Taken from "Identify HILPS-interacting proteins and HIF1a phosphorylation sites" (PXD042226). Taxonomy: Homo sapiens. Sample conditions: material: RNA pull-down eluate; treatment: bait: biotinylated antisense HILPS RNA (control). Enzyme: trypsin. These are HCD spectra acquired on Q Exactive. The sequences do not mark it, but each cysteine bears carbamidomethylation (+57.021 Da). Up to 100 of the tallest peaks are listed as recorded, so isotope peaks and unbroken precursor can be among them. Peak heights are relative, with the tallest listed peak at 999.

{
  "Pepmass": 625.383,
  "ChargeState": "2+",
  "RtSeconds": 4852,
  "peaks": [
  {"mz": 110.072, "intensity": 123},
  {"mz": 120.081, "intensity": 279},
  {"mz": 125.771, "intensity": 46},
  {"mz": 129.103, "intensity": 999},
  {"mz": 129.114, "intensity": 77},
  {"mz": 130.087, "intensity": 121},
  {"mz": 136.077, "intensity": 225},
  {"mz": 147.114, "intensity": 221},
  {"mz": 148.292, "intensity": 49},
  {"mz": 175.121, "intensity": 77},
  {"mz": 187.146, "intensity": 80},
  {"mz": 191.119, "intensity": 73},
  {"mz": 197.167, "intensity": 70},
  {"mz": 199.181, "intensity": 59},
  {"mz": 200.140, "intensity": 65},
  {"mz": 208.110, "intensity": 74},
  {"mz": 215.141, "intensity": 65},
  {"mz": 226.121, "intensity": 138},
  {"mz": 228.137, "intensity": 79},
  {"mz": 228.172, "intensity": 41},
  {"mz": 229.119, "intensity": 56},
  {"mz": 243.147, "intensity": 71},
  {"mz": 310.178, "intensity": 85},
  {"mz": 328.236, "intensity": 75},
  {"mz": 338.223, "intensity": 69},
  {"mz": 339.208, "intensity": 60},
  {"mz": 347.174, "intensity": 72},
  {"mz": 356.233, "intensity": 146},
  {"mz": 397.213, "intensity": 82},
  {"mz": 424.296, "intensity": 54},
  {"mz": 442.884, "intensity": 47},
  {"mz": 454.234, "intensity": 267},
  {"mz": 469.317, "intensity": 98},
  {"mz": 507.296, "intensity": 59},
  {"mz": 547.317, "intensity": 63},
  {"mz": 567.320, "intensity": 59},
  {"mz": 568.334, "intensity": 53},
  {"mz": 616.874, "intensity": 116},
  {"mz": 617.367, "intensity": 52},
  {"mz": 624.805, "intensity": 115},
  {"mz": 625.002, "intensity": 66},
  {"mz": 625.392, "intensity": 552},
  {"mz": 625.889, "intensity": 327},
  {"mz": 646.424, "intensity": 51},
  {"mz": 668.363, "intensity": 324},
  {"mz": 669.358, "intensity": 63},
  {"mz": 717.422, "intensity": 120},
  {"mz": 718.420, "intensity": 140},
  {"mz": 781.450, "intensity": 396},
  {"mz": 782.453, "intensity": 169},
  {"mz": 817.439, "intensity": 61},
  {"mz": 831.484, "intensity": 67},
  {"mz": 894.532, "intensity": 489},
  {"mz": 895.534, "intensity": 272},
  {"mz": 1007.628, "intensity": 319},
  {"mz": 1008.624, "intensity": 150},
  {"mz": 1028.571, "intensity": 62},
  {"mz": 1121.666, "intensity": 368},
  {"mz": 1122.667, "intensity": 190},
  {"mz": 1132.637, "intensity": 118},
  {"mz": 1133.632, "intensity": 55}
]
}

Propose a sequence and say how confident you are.
KNILLTIGSYK [99%]

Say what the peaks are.
* 129.103 = y(1)-H2O
* 894.532 = y(8)
* 781.450 = y(7)
* 1121.666 = y(10)
* 668.363 = y(6)
* 1007.628 = y(9)
* 895.534 = y(8) M+1
* 454.234 = y(4)
* 136.077 = Imm-Y
* 147.114 = y(1)
* 1122.667 = y(10) M+1
* 782.453 = y(7) M+1
* 1008.624 = y(9) M+1
* 356.233 = b(3)
* 226.121 = b(2)-NH3
* 130.087 = y(1)-NH3
* 616.874 = precursor-NH3++
* 469.317 = b(4)
* 310.178 = y(2)
* 397.213 = y(3)
* 187.146 = internal LT-CO
* 228.137 = internal NI
* 328.236 = a(3)
* 243.147 = b(2)
* 338.223 = b(3)-H2O
* 200.140 = internal NI-CO
* 215.141 = internal LT
* 339.208 = b(3)-NH3
* 567.320 = y(5)

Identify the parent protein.
Multifunctional protein CAD (CAD, P27708), residues 1313 to 1323.